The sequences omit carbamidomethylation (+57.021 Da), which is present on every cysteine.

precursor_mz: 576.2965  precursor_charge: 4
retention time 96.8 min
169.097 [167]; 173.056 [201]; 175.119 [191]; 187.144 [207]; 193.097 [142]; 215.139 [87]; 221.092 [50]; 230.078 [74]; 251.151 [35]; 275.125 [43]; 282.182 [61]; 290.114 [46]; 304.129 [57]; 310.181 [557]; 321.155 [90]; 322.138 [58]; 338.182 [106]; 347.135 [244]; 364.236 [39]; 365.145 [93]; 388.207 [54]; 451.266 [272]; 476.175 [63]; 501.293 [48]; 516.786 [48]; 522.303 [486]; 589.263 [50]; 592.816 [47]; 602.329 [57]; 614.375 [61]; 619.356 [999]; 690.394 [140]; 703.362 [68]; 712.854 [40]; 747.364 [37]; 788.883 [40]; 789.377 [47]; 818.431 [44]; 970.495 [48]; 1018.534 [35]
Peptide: GDGYTILIHHIGM[Oxidation]STAPALYR
Probability correct: 99%
Modified residues: oxidation on M13
Elemental formula: C103H160N28O30S
Mass error: -0.3 ppm
Matched intensity: 86%
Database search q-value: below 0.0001
Protein: Extra-cytoplasmic Solute Receptor (bug, Q1LS60)
Species: Cupriavidus metallidurans
Observed mass: 2301.157 Da
Residues the ladder does not order: G1-D2, Y4-H9, H10-M13, S14-T15
Peaks accounted for:
- 169.097: int. AP
- 173.056: b2
- 175.119: y1
- 187.144: int. TI-CO
- 193.097: int. GY-CO
- 215.139: int. TI
- 221.092: int. GY
- 230.078: b3
- 251.151: int. IH
- 275.125: int. HH
- 282.182: int. PAL
- 304.129: int. GYT-H2O
- 310.181: y5²⁺
- 321.155: y2-NH3
- 322.138: int. GYT
- 338.182: y2
- 364.236: int. LIH
- 388.207: int. IHH
- 451.266: y3
- 476.175: b5-H2O
- 501.293: int. LIHH
- 522.303: y4
- 589.263: b6-H2O
- 602.329: y5-NH3
- 619.356: y5
- 690.394: y6
- 712.854: b13²⁺
- 747.364: b14-H2O²⁺
- 970.495: b9
- 1018.534: y10-CH4SO

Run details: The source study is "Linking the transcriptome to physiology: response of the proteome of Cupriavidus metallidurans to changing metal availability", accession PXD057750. The sample originates from Cupriavidus metallidurans CH34. The sample: medium: Tris-buffered mineral salt medium with sodium gluconate. Proteins were subjected to digestion with trypsin. Run on Orbitrap Exploris 480, fragmented with HCD.